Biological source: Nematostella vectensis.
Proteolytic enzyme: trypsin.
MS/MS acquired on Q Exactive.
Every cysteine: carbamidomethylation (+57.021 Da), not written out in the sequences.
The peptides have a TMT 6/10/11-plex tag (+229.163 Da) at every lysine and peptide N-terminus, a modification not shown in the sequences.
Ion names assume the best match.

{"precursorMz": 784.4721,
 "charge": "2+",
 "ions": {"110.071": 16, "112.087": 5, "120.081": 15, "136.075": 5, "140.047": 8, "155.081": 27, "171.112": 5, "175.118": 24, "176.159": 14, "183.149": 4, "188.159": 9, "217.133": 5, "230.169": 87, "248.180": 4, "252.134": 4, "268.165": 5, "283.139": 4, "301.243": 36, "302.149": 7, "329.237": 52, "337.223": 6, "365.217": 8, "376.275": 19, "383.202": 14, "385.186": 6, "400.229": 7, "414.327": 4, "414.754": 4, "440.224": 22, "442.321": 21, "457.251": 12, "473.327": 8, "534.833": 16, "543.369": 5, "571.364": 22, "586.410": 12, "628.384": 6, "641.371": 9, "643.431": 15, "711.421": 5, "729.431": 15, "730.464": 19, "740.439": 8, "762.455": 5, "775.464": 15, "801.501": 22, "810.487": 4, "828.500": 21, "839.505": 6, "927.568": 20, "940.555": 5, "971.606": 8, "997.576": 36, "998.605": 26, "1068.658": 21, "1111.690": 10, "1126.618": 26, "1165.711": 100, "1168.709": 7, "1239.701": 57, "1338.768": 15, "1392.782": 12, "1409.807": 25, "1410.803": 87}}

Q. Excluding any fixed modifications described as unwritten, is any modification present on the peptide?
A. No modifications to list.

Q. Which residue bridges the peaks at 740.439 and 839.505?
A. The spacing of 99.066 matches valine (V), whose residue mass is 99.068.

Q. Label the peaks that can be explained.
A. 230.17 whole tag | 1239.70 y13 | 329.24 b1 | 997.58 y11 | 301.24 a1 | 155.08 GP internal | 1126.62 y12 | 998.61 b8 | 175.12 y1 | 440.22 y5-NH3 | 571.36 b3 | 442.32 b2 | 828.50 b6 | 927.57 b7 | 729.43 b5 | 775.46 precursor-H2O(2+) | 383.20 y4-NH3 | 457.25 y5 | 1111.69 b9 | 641.37 y7 | 740.44 y8 | 1168.71 b10 | 400.23 y4 | 839.51 y9 | 628.38 b4 | 268.17 IGP internal | 543.37 a3 | 112.09 imm. R-NH3 | 171.11 VA internal | 940.56 y10 | 711.42 b5-H2O | 283.14 GPGA internal | 414.33 a2 | 810.49 b6-H2O

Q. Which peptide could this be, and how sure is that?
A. VLEGTVVAIGPGAR
Confidence: very strong, 99%